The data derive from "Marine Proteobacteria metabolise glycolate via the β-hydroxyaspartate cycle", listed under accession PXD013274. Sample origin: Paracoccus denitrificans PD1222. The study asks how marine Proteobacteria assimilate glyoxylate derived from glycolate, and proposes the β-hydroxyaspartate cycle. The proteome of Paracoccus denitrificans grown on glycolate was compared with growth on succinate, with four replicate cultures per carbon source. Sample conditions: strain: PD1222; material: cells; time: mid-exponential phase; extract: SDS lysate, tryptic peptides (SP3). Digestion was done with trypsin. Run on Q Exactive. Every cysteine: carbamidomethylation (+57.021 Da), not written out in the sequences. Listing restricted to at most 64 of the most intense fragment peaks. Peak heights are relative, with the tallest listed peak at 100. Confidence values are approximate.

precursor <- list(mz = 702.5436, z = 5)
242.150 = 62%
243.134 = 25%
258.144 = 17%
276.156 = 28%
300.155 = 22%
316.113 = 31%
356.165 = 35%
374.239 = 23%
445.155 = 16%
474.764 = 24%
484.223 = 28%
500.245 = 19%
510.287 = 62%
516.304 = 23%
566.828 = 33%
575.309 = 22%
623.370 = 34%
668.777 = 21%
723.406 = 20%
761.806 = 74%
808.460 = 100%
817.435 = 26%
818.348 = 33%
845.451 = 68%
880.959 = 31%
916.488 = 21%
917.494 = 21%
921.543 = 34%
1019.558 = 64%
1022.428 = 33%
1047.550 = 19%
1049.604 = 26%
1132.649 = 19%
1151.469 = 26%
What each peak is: 276.156 (y2); 1022.428 (y8); 1151.469 (y9); 668.777 (y11^2); 761.806 (y13^2); 818.348 (y14^2); 474.764 (b10^2); 1019.558 (b11); 510.287 (b11^2); 1132.649 (b12); 566.828 (b12^2); 623.370 (b13^2); 723.406 (b15^2); 845.451 (b17^2); 880.959 (b18^2); 258.144 (y2-18); 242.150 (internal IGA); 243.134 (internal LE); 300.155 (internal DAI); 316.113 (internal AED); 445.155 (internal EAED)
Proposed sequence: KHAALIGAADAILEAEDAILDANAEDMHYAEEK, 0.90
Modifications: none
Chemical formula: C151H238N40O54S
Calculated monoisotopic mass: 3507.6828 Da
Error: -0.3 ppm
Organism: Paracoccus denitrificans
Observed mass: 3507.682 Da
Order not shown by the fragments: K1-D10, E14-A15, E16-D17, D21-A22, N23-A24, D26-E31, E32-K33